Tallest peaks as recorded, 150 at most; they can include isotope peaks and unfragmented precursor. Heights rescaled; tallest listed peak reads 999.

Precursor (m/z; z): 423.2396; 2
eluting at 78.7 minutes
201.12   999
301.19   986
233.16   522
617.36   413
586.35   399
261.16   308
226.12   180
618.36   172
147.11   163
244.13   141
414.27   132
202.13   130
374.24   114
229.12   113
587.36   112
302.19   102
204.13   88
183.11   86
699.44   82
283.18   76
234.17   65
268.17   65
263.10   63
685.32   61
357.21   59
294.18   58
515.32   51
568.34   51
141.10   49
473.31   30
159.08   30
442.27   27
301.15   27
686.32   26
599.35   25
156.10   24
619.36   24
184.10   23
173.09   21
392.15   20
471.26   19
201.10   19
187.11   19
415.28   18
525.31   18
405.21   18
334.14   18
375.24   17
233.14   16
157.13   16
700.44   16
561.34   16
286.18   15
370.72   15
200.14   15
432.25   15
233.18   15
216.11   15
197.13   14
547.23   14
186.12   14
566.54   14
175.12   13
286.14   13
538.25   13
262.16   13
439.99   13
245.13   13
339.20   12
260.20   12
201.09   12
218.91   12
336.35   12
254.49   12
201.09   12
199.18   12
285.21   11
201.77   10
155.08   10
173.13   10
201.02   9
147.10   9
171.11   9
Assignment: DLGSVLNK [99%]
Mods: none
Formula: C36H64N10O13
Theoretical neutral mass: 844.4654 Da
Precursor mass error: -0.9 ppm
Bonds covered: 6 of 7
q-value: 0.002
Order not shown by the fragments: D1-L2
Assigned peaks:
147.11,y1
201.12,a2
202.13,a2 iso1
229.12,b2
244.13,y2-17
245.13,y2-17 iso1
261.16,y2
262.16,y2 iso1
286.14,b3
357.21,y3-17
374.24,y3
375.24,y3 iso1
473.31,y4
599.35,y6-18
617.36,y6
618.36,y6 iso1
619.36,y6 iso2
Probable co-eluting peptide: FLATLPGK, charge 2, m/z 423.76; its peaks: y2 204.13, y3 301.19, y4 414.27, y5 515.32, y6 586.35, y7 699.44

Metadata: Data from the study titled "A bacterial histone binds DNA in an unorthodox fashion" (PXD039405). Experimental condition: organism: Bdellovibrio bacteriovorus; material: cells; extract: whole cell extract; method: Q Exactive, HCD, 120 min gradient. Protein digestion was performed with trypsin. The fragments were produced by HCD.